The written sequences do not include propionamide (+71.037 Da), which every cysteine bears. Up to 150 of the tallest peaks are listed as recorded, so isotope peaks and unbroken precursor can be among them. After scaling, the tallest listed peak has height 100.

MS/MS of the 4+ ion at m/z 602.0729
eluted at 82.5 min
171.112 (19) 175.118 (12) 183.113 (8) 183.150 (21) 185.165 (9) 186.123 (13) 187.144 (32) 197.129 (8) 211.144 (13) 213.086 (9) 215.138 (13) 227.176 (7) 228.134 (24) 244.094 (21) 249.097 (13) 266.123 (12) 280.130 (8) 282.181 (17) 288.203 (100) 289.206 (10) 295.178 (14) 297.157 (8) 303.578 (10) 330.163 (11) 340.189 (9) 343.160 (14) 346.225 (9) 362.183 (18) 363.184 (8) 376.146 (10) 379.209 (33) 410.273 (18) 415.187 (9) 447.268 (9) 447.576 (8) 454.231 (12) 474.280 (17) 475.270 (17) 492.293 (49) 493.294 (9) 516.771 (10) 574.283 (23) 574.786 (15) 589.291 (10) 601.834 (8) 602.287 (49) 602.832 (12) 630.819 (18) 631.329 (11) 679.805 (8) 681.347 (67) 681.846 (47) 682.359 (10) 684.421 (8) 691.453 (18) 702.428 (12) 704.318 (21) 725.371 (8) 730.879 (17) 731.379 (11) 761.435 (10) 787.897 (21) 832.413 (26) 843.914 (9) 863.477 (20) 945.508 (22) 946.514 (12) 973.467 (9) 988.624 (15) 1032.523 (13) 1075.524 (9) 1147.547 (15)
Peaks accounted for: 175.118: y1+; 183.150: internal-IP-CO; 187.144: internal-TI-CO; 197.129: internal-TI-H2O; 211.144: internal-IP; 215.138: internal-TI; 227.176: internal-II; 244.094: internal-EN; 249.097: b2-NH3+; 266.123: b2+; 288.203: y2+; 289.206: y2+ iso1; 295.178: b5++; 330.163: internal-TID; 343.160: internal-ENV; 362.183: b3-NH3+; 363.184: b3-NH3+ iso1; 379.209: b3+; 454.231: internal-PLEN; 474.280: b4-H2O+; 475.270: b4-NH3+; 492.293: b4+; 493.294: b4+ iso1; 516.771: y9++; 574.283: y10++; 574.786: y10++ iso1; 589.291: y5+; 630.819: y11++; 681.347: y12++; 681.846: y12++ iso1; 684.421: b6-H2O+; 702.428: b6+; 704.318: y6+; 730.879: b13++; 731.379: b13++ iso1; 787.897: y14++; 832.413: y7+; 843.914: y15-NH3++; 945.508: b8+; 946.514: b8+ iso1; 1032.523: y9+; 1147.547: y10+
Shortlist:
#1 QHIIPLENVTIDSIKDEGDLR (99%)
Chemical formula: C104H173N29O36 | Theoretical neutral mass: 2404.2598 Da | Precursor error: +1.1 ppm | Share of listed intensity explained: 69% | Protein match: Pleckstrin homology domain-containing family F member 2 (PLEKHF2, A4IFN8) | Protein positions: 77-97 | Taxon: Bos taurus | Precursor neutral mass: 2404.262 Da

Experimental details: Sample origin: Bos taurus. Sample conditions: strain: German Holstein; material: kidney cortex and medulla; medium: total mixed ration, 15% crude protein. The protein sample was treated with trypsin for digestion. Instrument = Q Exactive HF.